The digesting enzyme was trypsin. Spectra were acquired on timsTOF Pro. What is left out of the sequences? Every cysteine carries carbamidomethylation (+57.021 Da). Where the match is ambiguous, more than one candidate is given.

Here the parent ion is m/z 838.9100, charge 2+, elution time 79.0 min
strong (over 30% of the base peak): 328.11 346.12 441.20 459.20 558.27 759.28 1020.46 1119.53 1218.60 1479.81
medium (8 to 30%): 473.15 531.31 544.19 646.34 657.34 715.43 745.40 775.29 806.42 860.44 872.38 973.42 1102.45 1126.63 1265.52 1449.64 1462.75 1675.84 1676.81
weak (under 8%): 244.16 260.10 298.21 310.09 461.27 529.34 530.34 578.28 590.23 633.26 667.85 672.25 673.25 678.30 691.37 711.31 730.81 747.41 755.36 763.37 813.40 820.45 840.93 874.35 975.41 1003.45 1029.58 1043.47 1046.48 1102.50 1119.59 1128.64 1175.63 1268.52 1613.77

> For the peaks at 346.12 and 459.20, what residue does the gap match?
The gap equals 113.08 and corresponds to leucine or isoleucine (L/I), which has a residue mass of 113.08.

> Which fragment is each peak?
531.31 (y5); 646.34 (y6 +D); 745.40 (y7 +V); 860.44 (y8 +D); 1020.46 (y9 +C); 1119.53 (y10 +V); 1218.60 (y11 +V); 346.12 (b3 +(ac)-SES); 459.20 (b4 +L); 558.27 (b5 +V); 657.34 (b6 +V); 1102.50 (y10-NH3); 328.11 (b3-H2O); 441.20 (b4-H2O)

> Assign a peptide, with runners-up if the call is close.
(ac)-SESLVVCDVDGDLVK (confident, 99%)

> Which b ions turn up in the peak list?
b3, b4, b5 and b6.

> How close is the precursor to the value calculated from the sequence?
Calculated m/z: 838.9060; error: +4.8 ppm.